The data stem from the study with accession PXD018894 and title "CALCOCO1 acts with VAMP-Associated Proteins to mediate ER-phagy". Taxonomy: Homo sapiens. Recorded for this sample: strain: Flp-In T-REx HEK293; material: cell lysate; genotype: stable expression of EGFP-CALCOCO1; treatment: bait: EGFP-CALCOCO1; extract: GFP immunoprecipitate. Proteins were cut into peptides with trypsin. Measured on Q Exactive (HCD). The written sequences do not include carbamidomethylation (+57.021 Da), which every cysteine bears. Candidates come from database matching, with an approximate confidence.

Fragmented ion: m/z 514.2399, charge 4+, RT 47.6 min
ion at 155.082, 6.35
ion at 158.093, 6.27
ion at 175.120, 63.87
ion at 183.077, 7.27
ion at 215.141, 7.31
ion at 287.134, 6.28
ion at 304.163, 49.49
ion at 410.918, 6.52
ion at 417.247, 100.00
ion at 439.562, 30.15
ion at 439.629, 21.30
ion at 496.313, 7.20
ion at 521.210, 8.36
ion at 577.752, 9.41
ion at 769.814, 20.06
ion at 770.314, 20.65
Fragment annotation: 158.093: y1-NH3+, 175.120: y1+, 287.134: y2-NH3+, 304.163: y2+, 417.247: y3+
ID: MDWGTELWDQFEVLER
Confidence: possible, 60%